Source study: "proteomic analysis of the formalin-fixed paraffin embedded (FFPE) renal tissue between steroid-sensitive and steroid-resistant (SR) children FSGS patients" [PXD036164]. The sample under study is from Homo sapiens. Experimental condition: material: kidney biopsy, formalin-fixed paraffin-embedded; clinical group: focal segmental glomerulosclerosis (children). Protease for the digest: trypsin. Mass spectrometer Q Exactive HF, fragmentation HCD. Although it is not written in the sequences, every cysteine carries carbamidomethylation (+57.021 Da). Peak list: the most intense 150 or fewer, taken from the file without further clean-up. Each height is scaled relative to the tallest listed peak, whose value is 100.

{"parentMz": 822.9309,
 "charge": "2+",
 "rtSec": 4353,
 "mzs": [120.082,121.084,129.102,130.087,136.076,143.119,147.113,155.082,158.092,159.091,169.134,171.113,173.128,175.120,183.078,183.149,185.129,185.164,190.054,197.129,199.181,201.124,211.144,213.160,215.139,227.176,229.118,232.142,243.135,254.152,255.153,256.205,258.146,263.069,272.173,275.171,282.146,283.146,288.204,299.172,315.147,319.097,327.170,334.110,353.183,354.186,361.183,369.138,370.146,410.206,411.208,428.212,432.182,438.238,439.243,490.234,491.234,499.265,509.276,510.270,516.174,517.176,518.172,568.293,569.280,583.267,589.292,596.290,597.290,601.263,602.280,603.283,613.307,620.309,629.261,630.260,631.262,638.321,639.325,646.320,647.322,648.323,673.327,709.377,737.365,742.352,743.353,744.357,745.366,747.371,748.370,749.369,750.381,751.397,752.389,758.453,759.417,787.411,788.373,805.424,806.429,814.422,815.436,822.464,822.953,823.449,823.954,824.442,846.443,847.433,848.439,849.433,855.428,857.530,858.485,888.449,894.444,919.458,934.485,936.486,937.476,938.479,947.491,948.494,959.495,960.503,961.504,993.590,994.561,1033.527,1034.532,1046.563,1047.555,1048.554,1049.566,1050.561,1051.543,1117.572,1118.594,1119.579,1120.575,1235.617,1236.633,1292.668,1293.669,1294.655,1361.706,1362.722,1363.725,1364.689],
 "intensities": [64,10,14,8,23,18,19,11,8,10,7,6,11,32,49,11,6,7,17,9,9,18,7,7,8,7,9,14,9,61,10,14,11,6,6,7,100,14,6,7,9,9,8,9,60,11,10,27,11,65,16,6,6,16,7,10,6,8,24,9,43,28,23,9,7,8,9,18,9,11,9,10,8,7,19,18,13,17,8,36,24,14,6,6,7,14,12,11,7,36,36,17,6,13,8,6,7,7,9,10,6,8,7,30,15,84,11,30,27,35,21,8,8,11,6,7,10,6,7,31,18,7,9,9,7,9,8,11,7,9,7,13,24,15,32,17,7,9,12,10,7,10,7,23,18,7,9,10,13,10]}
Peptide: [Formyl]-GPVAGWINALEAYQK
How sure: very likely, 90%
Close rivals: none
Modifications: formylation on the N-terminus | Elemental formula: C76H113N19O22 | Calculated monoisotopic mass: 1643.8308 Da | Mass error: +10.0 ppm | Backbone bonds with an ion: 12 of 14 | Protein match: Cytosolic non-specific dipeptidase (CNDP2, Q96KP4) | Measured neutral mass: 1643.847 Da | Order not fixed by the main ion series: G1-P2, N8-A9
Peak labels:
ion	m/z
y1-H2O	129.10
y1-NH3	130.09
imm(Y)	136.08
y1	147.11
a2	155.08
imm(W)	159.09
b2	183.08
a3	254.15
a3 13C	255.15
y2-NH3	258.15
y2	275.17
b3	282.15
b3 13C	283.15
internal INA	299.17
internal AGW	315.15
b4	353.18
b4 13C	354.19
b5	410.21
b5 13C	411.21
internal NALE	428.21
y3	438.24
y3 13C	439.24
y4	509.28
a6	568.29
b6	596.29
b6 13C	597.29
y5-H2O	620.31
y5	638.32
y5 13C	639.33
b7	709.38
y6	751.40
y7-NH3	805.42
y7-NH3 13C	806.43
precursor-NH3²⁺	814.42
b9	894.44
y8-NH3	919.46
y8	936.49
y9	1049.57
y9 13C	1050.56
y11	1292.67
y11 13C	1293.67
y12	1363.73